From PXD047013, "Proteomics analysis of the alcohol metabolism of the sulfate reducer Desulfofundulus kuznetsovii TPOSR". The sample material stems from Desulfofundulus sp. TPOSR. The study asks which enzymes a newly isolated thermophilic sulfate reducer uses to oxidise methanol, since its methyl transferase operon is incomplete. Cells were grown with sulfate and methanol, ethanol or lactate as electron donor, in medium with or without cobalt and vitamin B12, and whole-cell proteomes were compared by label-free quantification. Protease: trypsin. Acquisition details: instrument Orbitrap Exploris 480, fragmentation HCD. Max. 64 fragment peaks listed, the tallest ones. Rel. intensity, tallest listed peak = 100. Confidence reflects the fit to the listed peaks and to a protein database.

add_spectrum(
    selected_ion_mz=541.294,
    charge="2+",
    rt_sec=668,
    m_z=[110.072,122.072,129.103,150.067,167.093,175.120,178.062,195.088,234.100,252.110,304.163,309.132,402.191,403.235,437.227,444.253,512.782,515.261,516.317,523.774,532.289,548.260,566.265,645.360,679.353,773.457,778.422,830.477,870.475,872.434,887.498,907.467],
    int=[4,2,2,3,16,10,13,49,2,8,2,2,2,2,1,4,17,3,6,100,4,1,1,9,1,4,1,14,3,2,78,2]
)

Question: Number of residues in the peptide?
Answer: Number of residues: 10.

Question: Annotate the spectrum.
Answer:
y1 175.12
y2 304.16
y3 403.24
y4 516.32
y5 645.36
y6 773.46
y7 830.48
y8 887.50
y8²⁺ 444.25
y9²⁺ 512.78
b2 195.09
b3 252.11
b4 309.13
b5 437.23
b6 566.27
b7 679.35
b8 778.42
b9 907.47
y8-NH3 870.48
b3-H2O 234.10
b6-H2O 548.26
a2 167.09
parent-H2O²⁺ 532.29
imm(H) 110.07

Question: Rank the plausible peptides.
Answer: GHGGKEIVER (0.99)

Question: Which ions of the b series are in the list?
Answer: b2, b3, b4, b5, b6, b7, b8 and b9.

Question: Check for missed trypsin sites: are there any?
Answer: 1 missed: after K5.

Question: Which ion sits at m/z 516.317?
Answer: m/z 516.317: y4, the last 4 residues (IVER), charge 1+.

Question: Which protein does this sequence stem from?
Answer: sulfate adenylyltransferase (SAMN02745219_03055, A0A1M6L4S9, Desulfofundulus thermosubterraneus), residues 5 to 14.